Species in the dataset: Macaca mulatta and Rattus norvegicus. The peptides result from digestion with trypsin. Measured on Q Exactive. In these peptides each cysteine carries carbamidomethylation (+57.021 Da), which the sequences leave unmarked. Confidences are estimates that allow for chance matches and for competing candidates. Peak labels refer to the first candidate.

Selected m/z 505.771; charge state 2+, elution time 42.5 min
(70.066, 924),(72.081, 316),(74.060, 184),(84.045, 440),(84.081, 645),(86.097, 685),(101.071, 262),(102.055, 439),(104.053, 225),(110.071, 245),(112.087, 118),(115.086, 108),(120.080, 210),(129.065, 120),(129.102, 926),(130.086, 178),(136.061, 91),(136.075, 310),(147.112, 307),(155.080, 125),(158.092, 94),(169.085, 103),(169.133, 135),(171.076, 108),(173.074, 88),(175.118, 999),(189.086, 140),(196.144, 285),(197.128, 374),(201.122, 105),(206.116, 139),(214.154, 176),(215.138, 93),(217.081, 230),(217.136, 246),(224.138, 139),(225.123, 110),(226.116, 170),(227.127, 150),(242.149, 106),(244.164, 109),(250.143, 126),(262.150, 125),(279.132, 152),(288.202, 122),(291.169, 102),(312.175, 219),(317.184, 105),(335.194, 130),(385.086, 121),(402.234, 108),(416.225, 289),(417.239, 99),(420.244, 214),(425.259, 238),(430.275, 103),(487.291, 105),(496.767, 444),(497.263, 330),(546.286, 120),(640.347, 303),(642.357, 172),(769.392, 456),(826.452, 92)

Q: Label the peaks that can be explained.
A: y1 +R = 175.118; y2 +H = 312.175; y3 +L = 425.259; y5 +SQ = 640.347; y6 +E = 769.392; b2 +QL = 242.149; y1-NH3 = 158.092; b2-H2O = 224.138; b2-NH3 = 225.123; a1 = 101.071; a2 = 214.154; p-H2O^2+ = 496.767; p-NH3^2+ = 497.263; E-H2O immonium = 84.045; L/I immonium = 86.097; E immonium = 102.055; H immonium = 110.071; R-NH3 immonium = 112.087

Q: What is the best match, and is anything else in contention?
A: {"QLESQLHR": "99%"}